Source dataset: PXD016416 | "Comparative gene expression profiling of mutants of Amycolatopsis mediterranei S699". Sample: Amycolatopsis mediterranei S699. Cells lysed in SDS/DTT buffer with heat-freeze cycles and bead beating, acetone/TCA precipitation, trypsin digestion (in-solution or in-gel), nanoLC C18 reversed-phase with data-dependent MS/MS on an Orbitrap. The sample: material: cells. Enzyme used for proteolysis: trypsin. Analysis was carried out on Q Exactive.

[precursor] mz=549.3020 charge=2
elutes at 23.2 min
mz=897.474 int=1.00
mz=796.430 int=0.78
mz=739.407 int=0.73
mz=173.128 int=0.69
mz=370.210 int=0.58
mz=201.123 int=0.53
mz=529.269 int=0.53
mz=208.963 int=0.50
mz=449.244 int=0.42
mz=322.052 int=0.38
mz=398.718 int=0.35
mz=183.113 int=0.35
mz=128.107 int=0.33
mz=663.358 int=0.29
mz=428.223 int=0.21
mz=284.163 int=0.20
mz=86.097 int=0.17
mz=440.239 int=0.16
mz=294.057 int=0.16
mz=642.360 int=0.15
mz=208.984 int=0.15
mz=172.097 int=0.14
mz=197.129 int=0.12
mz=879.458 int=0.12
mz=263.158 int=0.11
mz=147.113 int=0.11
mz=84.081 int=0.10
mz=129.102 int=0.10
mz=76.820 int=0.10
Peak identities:
147.113 y1+ +K
428.223 y4+ +GSH
529.269 y5+ +T
642.360 y6+ +I
739.407 y7+ +P
370.210 y7++
796.430 y8+ +G
398.718 y8++
897.474 y9+ +T
449.244 y9++
201.123 b2+ +VT
129.102 y1-H2O+
879.458 y9-H2O+
440.239 y9-H2O++
183.113 b2-H2O+
284.163 b3-H2O+
173.128 a2+
84.081 immonium K-NH3
86.097 immonium L/I
Proposed peptide: VTTGPITGSHK
Estimated confidence: very strong
Other contenders: -
Modifications: none | Chemical formula: C47H80N14O16 | Mass error: +1.6 ppm | Intensity explained: 76% | Backbone bonds with an ion: 7 of 10 | From protein: Phosphomethylpyrimidine synthase (thiC, A0A9R0P6K7) | Residues: 3-13 | Taxon: Amycolatopsis mediterranei | Precursor neutral mass: 1096.589 Da | Stretches of unproven order: V1-T2, G8-H10